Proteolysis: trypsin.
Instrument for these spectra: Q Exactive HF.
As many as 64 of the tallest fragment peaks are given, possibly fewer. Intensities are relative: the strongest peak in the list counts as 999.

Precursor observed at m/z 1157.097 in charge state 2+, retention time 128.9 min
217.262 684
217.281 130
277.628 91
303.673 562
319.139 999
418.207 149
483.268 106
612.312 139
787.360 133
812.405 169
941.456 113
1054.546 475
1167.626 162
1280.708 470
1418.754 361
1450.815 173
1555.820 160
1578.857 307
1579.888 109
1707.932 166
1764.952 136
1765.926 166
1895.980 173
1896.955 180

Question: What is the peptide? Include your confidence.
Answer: NGFVMGEGAAVLILESLEHAQK
Probability: 99%
Also possible: nothing close

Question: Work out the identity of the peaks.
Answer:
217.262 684 ?
217.281 130 ?
277.628 91 ?
303.673 562 ?
319.139 999 b3
418.207 149 b4
483.268 106 y4
612.312 139 y5
787.360 133 ?
812.405 169 ?
941.456 113 y8
1054.546 475 y9
1167.626 162 y10
1280.708 470 y11
1418.754 361 ?
1450.815 173 y13
1555.820 160 ?
1578.857 307 y15
1579.888 109 ?
1707.932 166 y16
1764.952 136 y17
1765.926 166 ?
1895.980 173 y18
1896.955 180 ?

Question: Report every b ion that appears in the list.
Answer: b3 and b4.

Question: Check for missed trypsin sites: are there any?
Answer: It has none.

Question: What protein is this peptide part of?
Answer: 3-oxoacyl-[acyl-carrier-protein] synthase 2 (fabF, A0AAX1K2D4), residues 227 to 248.

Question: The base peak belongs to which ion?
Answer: The peak at m/z 319.139 comes from b3, that is, the first 3 residues (NGF), charge 1+.